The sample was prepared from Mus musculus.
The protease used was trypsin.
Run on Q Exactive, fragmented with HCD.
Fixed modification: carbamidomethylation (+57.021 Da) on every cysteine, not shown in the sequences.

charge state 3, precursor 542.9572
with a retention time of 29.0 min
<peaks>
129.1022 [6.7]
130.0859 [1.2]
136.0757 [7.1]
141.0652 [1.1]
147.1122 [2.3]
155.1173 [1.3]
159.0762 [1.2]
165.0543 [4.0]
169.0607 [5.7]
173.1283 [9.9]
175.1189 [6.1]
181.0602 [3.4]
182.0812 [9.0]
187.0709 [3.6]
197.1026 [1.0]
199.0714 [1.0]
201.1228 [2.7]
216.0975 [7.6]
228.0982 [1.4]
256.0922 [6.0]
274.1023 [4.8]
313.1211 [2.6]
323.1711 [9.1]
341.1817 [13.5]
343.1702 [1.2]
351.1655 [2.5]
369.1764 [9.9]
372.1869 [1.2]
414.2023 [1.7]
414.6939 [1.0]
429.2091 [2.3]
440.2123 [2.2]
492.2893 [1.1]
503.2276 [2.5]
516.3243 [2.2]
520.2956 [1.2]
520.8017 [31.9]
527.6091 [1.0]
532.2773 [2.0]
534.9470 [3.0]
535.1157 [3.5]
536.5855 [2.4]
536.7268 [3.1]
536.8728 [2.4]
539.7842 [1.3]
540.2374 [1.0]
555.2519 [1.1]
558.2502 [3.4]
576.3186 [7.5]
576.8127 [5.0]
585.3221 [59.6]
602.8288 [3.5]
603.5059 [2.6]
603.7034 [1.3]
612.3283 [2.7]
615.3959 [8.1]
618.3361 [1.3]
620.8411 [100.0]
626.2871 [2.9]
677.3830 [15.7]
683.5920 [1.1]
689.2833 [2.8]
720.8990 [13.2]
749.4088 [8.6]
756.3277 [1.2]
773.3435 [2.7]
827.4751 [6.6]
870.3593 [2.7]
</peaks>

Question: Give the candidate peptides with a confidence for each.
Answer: EGSLAEGRPDVVK[GG]R
Posterior probability: 99%

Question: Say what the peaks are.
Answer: 620.8411 (y10++), 585.3221 (y9++), 520.8017 (y8++), 677.3830 (y11++), 720.8990 (y12++), 369.1764 (b4-H2O+), 173.1283 (int SL-CO), 749.4088 (y13++), 615.3959 (y4+), 576.3186 (y9-H2O++), 827.4751 (y6+), 175.1189 (y1+), 256.0922 (b3-H2O+), 169.0607 (b2-H2O+), 576.8127 (y9-NH3++), 274.1023 (b3+), 187.0709 (b2+), 612.3283 (y10-NH3++), 201.1228 (int SL), 440.2123 (b5-H2O+), 516.3243 (y3+), 343.1702 (int EGR), 159.0762 (a2+), 492.2893 (y7++)

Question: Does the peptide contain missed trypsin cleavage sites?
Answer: No.

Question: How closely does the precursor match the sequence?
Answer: m/z calculated: 542.9568. Resulting error: +0.8 ppm.

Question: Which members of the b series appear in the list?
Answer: b2 and b3.